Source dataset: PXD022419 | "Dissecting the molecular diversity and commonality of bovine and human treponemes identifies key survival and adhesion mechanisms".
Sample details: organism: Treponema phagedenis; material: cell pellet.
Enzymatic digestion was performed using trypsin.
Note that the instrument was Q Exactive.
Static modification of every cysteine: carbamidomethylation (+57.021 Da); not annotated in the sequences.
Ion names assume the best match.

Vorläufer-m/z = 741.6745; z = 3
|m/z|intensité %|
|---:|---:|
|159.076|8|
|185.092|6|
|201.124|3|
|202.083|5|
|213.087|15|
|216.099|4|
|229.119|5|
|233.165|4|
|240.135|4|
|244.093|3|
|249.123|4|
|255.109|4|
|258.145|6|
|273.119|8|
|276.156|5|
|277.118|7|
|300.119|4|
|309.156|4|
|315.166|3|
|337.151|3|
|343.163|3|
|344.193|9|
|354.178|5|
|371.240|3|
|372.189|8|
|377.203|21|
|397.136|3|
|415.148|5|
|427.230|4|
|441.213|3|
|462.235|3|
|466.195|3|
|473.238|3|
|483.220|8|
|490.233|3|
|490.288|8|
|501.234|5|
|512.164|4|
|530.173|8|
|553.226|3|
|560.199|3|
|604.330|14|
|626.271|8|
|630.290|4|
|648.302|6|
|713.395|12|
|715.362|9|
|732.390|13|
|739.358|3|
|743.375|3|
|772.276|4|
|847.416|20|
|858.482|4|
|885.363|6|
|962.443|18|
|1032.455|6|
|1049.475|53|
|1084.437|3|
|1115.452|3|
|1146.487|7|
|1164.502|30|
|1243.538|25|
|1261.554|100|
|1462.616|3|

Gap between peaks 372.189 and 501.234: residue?
Measured gap 129.045 versus residue mass 129.043: a match to glutamate (E).

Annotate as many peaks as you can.
276.156 (y2 +EK), 377.203 (y3 +T), 490.288 (y4 +L), 604.330 (y5 +N), 732.390 (y6 +Q), 847.416 (y7 +D), 1049.475 (y9 +SN(deam)), 1164.502 (y10 +D), 159.076 (b2 +SA), 216.099 (b3 +G), 273.119 (b4 +G), 372.189 (b5 +V), 501.234 (b6 +E), 648.302 (b7 +F), 258.145 (y2-H2O), 715.362 (y6-NH3), 1032.455 (y9-NH3), 1146.487 (y10-H2O), 255.109 (b4-H2O), 354.178 (b5-H2O), 483.220 (b6-H2O), 630.290 (b7-H2O), 743.375 (b8-H2O), 344.193 (a5), 473.238 (a6), 185.092 (PD-CO internal), 201.124 (LS internal), 202.083 (SN internal), 213.087 (PD internal), 229.119 (VE internal), 244.093 (DQ internal), 249.123 (EF-CO internal), 277.118 (EF internal), 300.119 (PDS internal), 315.166 (LSN internal), 343.163 (GGVE internal), 415.148 (PDSN(deam) internal), 462.235 (FLSN internal), 530.173 (PDSN(deam)D internal)

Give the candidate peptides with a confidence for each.
SAGGVEFLSNPDSN(deam)DQNLTEK 99%

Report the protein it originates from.
Membrane protein insertase YidC (yidC, A0A0B7GU02, Treponema phagedenis), residues 65 to 85.

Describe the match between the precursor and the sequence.
The calculated m/z comes out at 741.6731, for an error of +1.9 ppm.